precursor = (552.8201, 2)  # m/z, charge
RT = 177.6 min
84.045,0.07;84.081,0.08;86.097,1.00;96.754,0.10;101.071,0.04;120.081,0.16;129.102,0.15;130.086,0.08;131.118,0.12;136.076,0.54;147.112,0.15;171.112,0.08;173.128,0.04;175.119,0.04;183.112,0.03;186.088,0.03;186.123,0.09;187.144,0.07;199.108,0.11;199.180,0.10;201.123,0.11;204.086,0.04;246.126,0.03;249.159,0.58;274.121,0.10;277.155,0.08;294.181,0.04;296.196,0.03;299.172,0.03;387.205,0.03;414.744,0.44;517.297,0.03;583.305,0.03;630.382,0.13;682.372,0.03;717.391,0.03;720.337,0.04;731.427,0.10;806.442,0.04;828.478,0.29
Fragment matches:
m/z 147.112: y1
m/z 517.297: y5
m/z 630.382: y6
m/z 731.427: y7
m/z 828.478: y8
m/z 414.744: y8(2+)
m/z 277.155: b2
m/z 129.102: y1-H2O
m/z 130.086: y1-NH3
m/z 249.159: a2
m/z 171.112: int(AV)
m/z 199.108: int(PT)
m/z 583.305: int(PTLAEA)
m/z 84.045: Imm-E-H2O
m/z 84.081: Imm-K-NH3
m/z 86.097: Imm-L/I
m/z 136.076: Imm-Y
Plausible peptides:
- YIPTLAEAVK	98%
PTMs: none | Chemical formula: C52H85N11O15 | Calculated mass: 1103.6227 Da | Explained intensity: 74% | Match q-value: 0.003 | From protein: Malic enzyme (TRIADDRAFT_50795, B3S6Z9) | Precursor neutral mass: 1103.626 Da | Order not shown by the fragments: Y1-I2, A6-V9

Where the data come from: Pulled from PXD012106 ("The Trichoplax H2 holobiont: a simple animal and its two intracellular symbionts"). Source species: Trichoplax sp. H2. The sample: material: whole animals. Cleavage enzyme: trypsin. Fragmentation by HCD; spectra measured on Q Exactive.